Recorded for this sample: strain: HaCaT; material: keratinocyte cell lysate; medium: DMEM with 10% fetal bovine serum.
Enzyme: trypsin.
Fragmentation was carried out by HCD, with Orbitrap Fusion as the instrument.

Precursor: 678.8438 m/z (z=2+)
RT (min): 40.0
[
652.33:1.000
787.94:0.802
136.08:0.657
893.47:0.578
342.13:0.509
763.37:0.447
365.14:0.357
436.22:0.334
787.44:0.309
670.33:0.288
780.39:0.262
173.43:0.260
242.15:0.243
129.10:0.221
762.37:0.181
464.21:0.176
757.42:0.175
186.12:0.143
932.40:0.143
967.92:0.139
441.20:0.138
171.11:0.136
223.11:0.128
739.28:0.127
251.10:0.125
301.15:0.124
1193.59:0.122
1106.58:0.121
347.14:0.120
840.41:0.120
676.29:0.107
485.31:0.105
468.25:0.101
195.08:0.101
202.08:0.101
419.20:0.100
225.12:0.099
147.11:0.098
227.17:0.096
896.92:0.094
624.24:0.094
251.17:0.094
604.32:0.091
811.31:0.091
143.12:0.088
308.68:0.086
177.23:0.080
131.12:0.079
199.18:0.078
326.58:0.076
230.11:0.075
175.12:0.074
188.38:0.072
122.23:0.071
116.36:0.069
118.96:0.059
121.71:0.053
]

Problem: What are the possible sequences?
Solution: YSNVIQPSSFSK
ID confidence: secure, 99%

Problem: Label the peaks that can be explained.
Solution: y1-H2O+ at 129.10, imm Y at 136.08, y1+ at 147.11, internal-SN at 202.08, a2+ at 223.11, internal-IQ at 242.15, b2+ at 251.10, internal-SNV at 301.15, b3-H2O+ at 347.14, b3+ at 365.14, internal-PSSF at 419.20, a4+ at 436.22, b4+ at 464.21, y4+ at 468.25, y6+ at 652.33, precursor-NH3++ at 670.33, y7-H2O+ at 762.37, y7-NH3+ at 763.37, y7+ at 780.39, y8+ at 893.47, y10+ at 1106.58

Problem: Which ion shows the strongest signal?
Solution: The ion y6+ gives the peak at m/z 652.33; it corresponds to the last 6 residues (PSSFSK), charge 1+.

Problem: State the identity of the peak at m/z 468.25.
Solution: m/z 468.25 = y4+; the last 4 residues (SFSK), charge 1+.

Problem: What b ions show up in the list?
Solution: b2, b3 and b4.